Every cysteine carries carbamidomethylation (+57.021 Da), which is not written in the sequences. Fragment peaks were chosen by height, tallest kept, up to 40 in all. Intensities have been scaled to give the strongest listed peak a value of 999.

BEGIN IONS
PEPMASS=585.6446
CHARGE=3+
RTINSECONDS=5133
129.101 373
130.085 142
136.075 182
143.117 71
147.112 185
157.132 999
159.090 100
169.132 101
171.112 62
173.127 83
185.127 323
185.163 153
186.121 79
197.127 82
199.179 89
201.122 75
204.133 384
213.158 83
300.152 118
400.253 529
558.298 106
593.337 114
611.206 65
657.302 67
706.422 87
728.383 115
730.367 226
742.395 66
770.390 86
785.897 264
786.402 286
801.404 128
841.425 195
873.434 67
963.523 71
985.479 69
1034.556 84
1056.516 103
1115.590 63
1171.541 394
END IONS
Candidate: AIDAWRQLAGGTDPVGK (firm, 99%)
PTMs: none; Formula: C77H123N23O24; Calculated mass: 1753.9111 Da; Neutral mass: 1753.912 Da; Residues the ladder does not order: A1-I2, A4-Q7, G10-D13, P14-V15
Peaks accounted for:
129.101,y1-H2O
130.085,y1-NH3
147.112,y1
157.132,a2
159.090,immonium W
169.132,internal PV-CO
185.127,b2
186.121,y2-H2O
197.127,internal PV
204.133,y2
300.152,b3
400.253,y4
728.383,y14^2
730.367,y8
785.897,y15^2
786.402,y15^2+i
801.404,y9
841.425,b7

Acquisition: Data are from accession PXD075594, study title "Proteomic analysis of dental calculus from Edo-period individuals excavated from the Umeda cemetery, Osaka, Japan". Conditions of this sample: organism: Homo sapiens; material: dental calculus (archaeological). Proteins were proteolysed with trypsin. Peptides were fragmented with HCD and the spectra were recorded on Q Exactive Plus.